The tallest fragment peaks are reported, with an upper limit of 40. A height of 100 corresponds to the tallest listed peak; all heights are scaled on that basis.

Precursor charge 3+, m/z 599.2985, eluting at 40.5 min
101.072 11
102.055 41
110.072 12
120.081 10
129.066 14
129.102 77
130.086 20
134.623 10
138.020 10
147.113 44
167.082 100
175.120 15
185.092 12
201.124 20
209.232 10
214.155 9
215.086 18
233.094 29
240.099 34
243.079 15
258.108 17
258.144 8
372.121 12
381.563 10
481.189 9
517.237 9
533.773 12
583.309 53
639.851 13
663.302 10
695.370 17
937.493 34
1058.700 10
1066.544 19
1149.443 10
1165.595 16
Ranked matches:
- EMEQIVEEEEKFKK - 0.90
Modifications: none
Elemental formula: C78H126N18O28S
Calculated mass: 1794.8710 Da
Precursor mass error: +1.5 ppm
Cleavages seen: 5 of 13
From protein: Harmonin (USH1C, Q9Y6N9)
Labelled peaks: {"129.102": "y1-H2O", "583.309": "y9²⁺", "147.113": "y1", "102.055": "a1", "937.493": "y7", "240.099": "int EQ-H2O", "233.094": "a2", "130.086": "y1-NH3", "1066.544": "y8", "695.370": "y11-NH3²⁺", "258.108": "int EQ", "1165.595": "y9", "243.079": "b2-H2O", "639.851": "y10²⁺", "372.121": "b3-H2O", "533.773": "y8²⁺", "101.072": "imm. Q", "120.081": "imm. F", "258.144": "int EK"}

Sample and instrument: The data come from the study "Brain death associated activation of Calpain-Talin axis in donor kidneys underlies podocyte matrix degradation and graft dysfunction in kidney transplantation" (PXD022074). The sample was sourced from Homo sapiens. Sample conditions: run type: fraction series; material: kidney cortex biopsy, pooled; fraction: gel slice 11. The digestion used trypsin. Spectra from Q Exactive HF.